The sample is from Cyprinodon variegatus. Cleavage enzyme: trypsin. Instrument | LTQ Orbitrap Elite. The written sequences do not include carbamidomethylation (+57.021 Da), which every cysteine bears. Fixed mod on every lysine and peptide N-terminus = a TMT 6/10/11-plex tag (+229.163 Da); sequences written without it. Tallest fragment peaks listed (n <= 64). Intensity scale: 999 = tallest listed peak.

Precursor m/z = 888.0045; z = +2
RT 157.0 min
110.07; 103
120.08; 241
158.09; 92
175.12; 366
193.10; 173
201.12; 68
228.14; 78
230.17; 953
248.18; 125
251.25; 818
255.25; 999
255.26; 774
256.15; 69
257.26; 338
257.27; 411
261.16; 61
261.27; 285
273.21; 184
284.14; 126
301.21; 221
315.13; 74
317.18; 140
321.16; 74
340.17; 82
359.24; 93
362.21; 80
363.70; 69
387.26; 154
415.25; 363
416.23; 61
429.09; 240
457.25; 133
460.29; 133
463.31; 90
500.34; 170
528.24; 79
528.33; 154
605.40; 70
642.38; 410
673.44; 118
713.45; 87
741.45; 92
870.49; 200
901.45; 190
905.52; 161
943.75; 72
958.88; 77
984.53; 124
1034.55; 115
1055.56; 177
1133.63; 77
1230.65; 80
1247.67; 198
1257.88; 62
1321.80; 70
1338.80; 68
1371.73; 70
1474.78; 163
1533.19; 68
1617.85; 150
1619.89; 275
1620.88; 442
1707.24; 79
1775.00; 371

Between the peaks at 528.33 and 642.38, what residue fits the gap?
The two peaks differ by 114.05; this matches asparagine (N), residue mass 114.04.

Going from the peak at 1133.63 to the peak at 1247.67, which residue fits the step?
gap=114.04; residue=asparagine (N); residue mass=114.04

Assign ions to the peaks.
175.12 -> y(1) | 359.24 -> y(3) | 460.29 -> y(4) | 905.52 -> y(8) | 1034.55 -> y(9) | 1133.63 -> y(10) | 1247.67 -> y(11) | 301.21 -> b(1) | 415.25 -> b(2) | 528.33 -> b(3) | 642.38 -> b(4) | 741.45 -> b(5) | 870.49 -> b(6) | 984.53 -> b(7) | 1055.56 -> b(8) | 158.09 -> y(1)-NH3 | 1230.65 -> y(11)-NH3 | 273.21 -> a(1) | 387.26 -> a(2) | 500.34 -> a(3) | 713.45 -> a(5) | 1775.00 -> precursor | 315.13 -> ENA internal | 362.21 -> FLT internal | 120.08 -> F immonium | 230.17 -> intact tag

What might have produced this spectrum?
ANINVENAFLTLAR (0.99)

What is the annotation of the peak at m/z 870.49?
Identity of m/z 870.49: b(6) - the first 6 residues (ANINVE), charge 1+.

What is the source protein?
small monomeric GTPase (A0A3Q2CVU0), residues 154 to 167; number of other genes with the same peptide: 1.

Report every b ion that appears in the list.
b1, b2, b3, b4, b5, b6, b7 and b8.

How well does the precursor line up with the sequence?
Computed m/z 888.0043, giving +0.2 ppm error.